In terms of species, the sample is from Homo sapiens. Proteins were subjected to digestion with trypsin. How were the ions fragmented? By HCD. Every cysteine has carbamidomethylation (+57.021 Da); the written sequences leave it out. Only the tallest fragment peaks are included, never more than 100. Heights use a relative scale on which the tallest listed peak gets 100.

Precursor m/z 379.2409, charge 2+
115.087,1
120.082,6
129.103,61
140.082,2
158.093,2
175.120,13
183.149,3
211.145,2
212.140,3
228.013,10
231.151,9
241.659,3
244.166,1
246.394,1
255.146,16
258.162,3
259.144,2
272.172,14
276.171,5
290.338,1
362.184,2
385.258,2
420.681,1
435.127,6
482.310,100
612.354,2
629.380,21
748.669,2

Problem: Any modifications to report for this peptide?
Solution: No reportable modification.

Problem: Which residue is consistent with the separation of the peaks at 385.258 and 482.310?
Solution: The match is proline (P): gap 97.052, residue mass 97.053.

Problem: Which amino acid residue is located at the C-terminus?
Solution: Arginine, symbol R.

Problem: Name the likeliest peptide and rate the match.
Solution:
1. KFPLPR (very strong, 99%)

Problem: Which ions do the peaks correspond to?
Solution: y4 (482.310); y5 (629.380); y2-NH3 (255.146); y2 (272.172); y1 (175.120); imm F (120.082); b2 (276.171); y4²⁺ (241.659); int PL-CO (183.149); b2-H2O (258.162); y1-NH3 (158.093); y5-NH3 (612.354); int PL (211.145); b2-NH3 (259.144); y3 (385.258)

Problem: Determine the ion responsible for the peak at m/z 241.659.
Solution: m/z 241.659: y4²⁺, the last 4 residues (PLPR), charge 2+.